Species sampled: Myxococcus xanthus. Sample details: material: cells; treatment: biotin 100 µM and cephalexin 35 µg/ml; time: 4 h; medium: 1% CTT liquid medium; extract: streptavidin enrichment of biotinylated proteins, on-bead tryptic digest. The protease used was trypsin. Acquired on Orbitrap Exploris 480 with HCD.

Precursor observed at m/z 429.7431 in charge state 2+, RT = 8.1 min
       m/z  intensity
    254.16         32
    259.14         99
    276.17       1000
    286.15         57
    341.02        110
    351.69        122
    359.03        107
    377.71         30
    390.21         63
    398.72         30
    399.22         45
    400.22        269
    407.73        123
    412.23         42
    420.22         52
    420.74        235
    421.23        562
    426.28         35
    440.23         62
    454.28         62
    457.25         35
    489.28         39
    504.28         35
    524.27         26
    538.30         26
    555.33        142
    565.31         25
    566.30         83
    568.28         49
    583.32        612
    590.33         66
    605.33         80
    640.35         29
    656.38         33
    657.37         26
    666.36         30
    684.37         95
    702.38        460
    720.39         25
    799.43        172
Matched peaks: b2 = 254.16, y2-NH3 = 259.14, y2 = 276.17, y6²⁺ = 351.69, precursor-H2O²⁺ = 420.74, precursor-NH3²⁺ = 421.23, a4 = 426.28, b4 = 454.28, y4 = 504.28, a5 = 555.33, b5-H2O = 565.31, b5-NH3 = 566.30, b5 = 583.32, y5 = 605.33, a6 = 656.38, b6-H2O = 666.36, b6 = 684.37, y6 = 702.38
Candidate sequences:
1. RPTVETR (99%)
PTMs: none | Molecular formula: C35H63N13O12 | Precursor mass error: -0.3 ppm | Share of listed intensity explained: 72% | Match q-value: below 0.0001 | Species: Myxococcus xanthus | Precursor neutral mass: 857.472 Da